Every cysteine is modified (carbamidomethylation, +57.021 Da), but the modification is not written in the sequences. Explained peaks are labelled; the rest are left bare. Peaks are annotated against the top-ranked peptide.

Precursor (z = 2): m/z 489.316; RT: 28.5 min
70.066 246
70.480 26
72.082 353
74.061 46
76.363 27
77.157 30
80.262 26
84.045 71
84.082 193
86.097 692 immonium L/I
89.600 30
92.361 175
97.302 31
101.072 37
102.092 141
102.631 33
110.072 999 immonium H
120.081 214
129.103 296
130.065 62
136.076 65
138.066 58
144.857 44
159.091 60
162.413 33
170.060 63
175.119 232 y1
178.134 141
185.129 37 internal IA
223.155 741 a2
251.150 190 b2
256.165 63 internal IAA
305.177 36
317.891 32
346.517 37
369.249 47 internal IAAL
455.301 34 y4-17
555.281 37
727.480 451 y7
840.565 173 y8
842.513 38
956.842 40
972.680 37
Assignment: HIAALILAR
Match confidence: probable, 90%
Modifications: none
Formula: C45H80N14O10
Calculated monoisotopic mass: 976.6182 Da
Cleavages seen: 3 of 8
Observed mass: 976.617 Da
Order not shown by the fragments: A3-A8

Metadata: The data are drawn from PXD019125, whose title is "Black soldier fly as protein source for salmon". The sample comes from Salmo salar. Experimental condition: material: skin mucus; time: 7 weeks of feeding. The digestion used trypsin. Acquisition details: instrument Q Exactive, fragmentation HCD.